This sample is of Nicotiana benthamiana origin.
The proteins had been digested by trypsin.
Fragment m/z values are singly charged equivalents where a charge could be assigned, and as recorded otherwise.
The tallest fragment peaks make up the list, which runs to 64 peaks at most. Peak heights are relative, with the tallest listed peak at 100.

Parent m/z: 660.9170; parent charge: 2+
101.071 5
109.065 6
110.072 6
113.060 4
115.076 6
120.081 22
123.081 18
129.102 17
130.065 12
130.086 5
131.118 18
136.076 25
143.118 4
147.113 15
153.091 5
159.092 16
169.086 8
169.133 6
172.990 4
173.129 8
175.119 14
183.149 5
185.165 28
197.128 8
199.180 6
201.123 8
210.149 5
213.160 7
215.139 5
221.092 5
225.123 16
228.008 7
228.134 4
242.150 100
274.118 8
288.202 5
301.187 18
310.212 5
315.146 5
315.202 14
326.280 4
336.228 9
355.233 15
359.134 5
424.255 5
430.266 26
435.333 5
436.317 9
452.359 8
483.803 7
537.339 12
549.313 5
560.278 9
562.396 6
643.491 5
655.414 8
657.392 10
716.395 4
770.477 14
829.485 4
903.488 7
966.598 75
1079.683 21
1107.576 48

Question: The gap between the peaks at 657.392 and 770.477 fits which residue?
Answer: A difference of 113.085 is observed; it matches leucine or isoleucine (L/I), residue mass 113.084.

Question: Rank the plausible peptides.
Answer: LQLPVINIPSVK
Confidence: 0.99

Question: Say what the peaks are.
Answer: 101.071 imm(Q), 129.102 y1-H2O+, 130.086 y1-NH3+, 147.113 y1+, 225.123 b2-NH3+, 242.150 b2+, 310.212 int LPV, 315.202 y3-H2O+, 355.233 b3+, 424.255 int PVIN, 430.266 y4+, 483.803 y9++, 537.339 int PVINI, 657.392 y6+, 770.477 y7+, 966.598 y9+, 1079.683 y10+

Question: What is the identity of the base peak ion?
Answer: m/z 242.150: b2+, the first 2 residues (LQ), charge 1+.

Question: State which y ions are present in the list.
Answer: y1, y4, y6, y7, y9 and y10.

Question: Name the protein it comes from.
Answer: Uncharacterized protein LOC107825691 isoform X1 (LOC107825691, A0AC58TVE7, Nicotiana tabacum), residues 574 to 585 (not unique: other genes encoding it, 1).